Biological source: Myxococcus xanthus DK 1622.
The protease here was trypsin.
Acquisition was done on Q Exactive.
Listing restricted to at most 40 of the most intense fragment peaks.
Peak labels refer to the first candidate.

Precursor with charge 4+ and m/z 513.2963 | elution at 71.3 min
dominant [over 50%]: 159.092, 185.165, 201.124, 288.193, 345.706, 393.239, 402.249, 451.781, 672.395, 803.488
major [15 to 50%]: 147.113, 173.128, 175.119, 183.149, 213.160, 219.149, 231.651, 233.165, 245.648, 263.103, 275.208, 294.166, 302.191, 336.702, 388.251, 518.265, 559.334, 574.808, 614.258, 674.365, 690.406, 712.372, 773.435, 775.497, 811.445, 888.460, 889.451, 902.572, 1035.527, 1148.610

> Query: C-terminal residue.
Lysine, written K.

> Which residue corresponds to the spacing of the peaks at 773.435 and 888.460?
Gap of 115.025 observed, consistent with residue mass 115.027 for aspartate (D).

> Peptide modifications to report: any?
No modifications to list.

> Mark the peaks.
147.113 y1 +K, 275.208 y2 +K, 559.334 y4 +HF, 674.365 y5 +D, 773.435 y6 +V, 888.460 y7 +D, 1035.527 y8 +F, 518.265 y8^2, 1148.610 y9 +L, 574.808 y9^2, 294.166 b2 +HR, 393.239 b3 +V, 245.648 b4^2 +P, 302.191 b5^2 +L, 690.406 b6 +S, 345.706 b6^2, 803.488 b7 +L, 402.249 b7^2, 451.781 b8^2 +V, 672.395 b6-H2O, 336.702 b6-H2O^2, 775.497 a7, 173.128 internal LS-CO, 185.165 internal LV-CO, 201.124 internal LS, 213.160 internal LV, 263.103 internal FD

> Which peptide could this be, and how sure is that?
HRVPLSLVLFDVDHFKK
Estimated confidence: 99%

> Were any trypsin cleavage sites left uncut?
2, namely after R2 and K16.

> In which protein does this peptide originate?
diguanylate cyclase (MXAN_5199, Q1D1X1), residues 168 to 184.

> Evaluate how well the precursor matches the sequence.
With a calculated m/z of 513.2954, the error comes to +1.8 ppm.

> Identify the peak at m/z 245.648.
Assignment for m/z 245.648: b4^2, i.e. the first 4 residues (HRVP), charge 2+.